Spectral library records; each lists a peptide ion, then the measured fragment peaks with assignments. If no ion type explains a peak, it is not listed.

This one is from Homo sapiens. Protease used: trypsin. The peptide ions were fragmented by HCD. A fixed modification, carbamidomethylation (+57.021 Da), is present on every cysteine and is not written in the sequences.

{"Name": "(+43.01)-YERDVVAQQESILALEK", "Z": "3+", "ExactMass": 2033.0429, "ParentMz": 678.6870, "peakList": [[147.113,17,"y1"],[173.128,5,"internal-SI-CO"],[200.102,27,"internal-AQ"],[201.124,7,"internal-SI"],[240.098,15,"internal-QE-H2O"],[258.108,4,"internal-QE"],[258.143,5,"y2-H2O"],[276.156,7,"y2"],[353.661,4,"b5^2+"],[386.167,5,"internal-QQE"],[389.239,15,"y3"],[438.716,15,"b7^2+"],[460.276,20,"y4"],[506.790,12,"y9-H2O^2+"],[570.820,14,"y10-H2O^2+"],[571.314,14,"y10-NH3^2+"],[573.362,26,"y5"],[607.242,5,"b4"],[686.447,14,"y6"],[706.314,60,"b5"],[773.478,37,"y7"],[777.390,12,"a6"],[805.383,100,"b6"],[876.423,61,"b7"],[902.517,36,"y8"],[1004.473,27,"b8"],[1013.551,18,"y9-NH3"],[1030.579,28,"y9"]]}
P(correct): 99%

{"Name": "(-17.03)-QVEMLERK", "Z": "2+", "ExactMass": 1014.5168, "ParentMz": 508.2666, "peakList": [[72.082,23,"imm(V)"],[84.045,12,"a1"],[84.081,36,"imm(K-NH3)"],[86.097,66,"imm(L/I)"],[101.071,8,"imm(Q)"],[101.108,6,"imm(K)"],[102.055,60,"imm(E)"],[104.053,55,"imm(M)"],[129.102,28,"y1-H2O"],[130.086,9,"y1-NH3"],[147.113,23,"y1"],[183.113,99,"a2"],[211.108,55,"b2"],[233.096,6,"internal-EM-CO"],[261.090,6,"internal-EM"],[303.214,54,"y2"],[312.155,7,"a3"],[338.694,46,"y5^2+"],[340.150,92,"b3"],[394.210,62,"y6-H2O^2+"],[403.216,40,"y6^2+"],[414.246,10,"y3-H2O"],[415.231,6,"y3-NH3"],[432.256,80,"y3"],[452.749,3,"y7^2+"],[471.190,30,"b4"],[499.259,21,"p-H2O^2+"],[527.329,9,"y4-H2O"],[545.341,100,"y4"],[584.273,6,"b5"],[676.379,72,"y5"],[787.408,9,"y6-H2O"],[805.427,21,"y6"],[869.426,11,"b7"]]}
P(correct): 99%